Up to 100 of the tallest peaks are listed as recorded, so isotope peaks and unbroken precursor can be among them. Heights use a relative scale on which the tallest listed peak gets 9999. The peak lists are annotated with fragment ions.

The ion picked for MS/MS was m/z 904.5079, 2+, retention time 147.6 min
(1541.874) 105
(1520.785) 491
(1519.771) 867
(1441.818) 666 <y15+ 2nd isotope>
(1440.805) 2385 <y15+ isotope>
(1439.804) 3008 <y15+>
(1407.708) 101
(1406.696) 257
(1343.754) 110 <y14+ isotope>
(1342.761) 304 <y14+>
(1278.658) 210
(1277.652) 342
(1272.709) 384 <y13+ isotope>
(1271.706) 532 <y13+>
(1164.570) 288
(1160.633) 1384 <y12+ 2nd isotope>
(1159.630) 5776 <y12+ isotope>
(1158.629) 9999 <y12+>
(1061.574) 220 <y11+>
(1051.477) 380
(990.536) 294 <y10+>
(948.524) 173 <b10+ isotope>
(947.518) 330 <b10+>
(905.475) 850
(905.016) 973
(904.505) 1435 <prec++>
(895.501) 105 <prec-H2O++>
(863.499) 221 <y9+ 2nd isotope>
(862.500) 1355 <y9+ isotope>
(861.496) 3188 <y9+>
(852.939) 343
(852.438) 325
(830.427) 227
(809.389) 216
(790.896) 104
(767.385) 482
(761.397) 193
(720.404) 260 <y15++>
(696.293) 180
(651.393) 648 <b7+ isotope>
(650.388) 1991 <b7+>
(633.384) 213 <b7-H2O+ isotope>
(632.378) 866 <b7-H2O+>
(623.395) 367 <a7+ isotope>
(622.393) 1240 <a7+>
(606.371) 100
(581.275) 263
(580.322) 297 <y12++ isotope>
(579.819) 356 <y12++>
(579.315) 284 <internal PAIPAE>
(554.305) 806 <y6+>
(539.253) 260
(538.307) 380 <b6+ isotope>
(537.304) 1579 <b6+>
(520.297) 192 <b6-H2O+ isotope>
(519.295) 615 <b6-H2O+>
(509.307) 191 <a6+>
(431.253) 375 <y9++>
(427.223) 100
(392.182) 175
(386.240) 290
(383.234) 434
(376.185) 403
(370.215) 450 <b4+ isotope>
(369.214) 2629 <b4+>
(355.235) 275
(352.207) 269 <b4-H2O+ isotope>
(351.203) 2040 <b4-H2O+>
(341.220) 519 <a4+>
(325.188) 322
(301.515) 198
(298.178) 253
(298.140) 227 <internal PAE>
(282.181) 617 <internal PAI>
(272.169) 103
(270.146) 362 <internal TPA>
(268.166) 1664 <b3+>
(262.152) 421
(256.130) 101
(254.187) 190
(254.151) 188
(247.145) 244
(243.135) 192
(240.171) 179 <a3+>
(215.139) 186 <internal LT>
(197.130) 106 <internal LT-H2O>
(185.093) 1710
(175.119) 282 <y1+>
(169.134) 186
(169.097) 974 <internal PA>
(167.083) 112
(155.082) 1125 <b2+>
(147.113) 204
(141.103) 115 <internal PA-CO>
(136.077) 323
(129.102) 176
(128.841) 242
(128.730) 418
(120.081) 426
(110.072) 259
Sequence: PGLTPAIPAEPPLPGPGAR, probability 0.99
Modifications: none; Elemental formula: C83H134N22O23; Monoisotopic mass: 1806.9992 Da; Bond coverage: 11 of 18; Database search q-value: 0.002; Source protein: HCLS1 associated protein X-1 (HAX1, A0A8V1ADJ7); Taxon: Gallus gallus; Precursor neutral mass: 1807.001 Da

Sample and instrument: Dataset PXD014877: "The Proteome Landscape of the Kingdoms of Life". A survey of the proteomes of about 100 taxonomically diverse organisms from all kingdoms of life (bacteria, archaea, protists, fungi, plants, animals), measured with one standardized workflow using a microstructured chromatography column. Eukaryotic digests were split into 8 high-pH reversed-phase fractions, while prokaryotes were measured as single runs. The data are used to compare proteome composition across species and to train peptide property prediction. The sample: organism: Gallus gallus; fraction: high-pH fraction 7. Digestion was done with trypsin. Mass spectrometer: Q Exactive. Fragmentation method: HCD.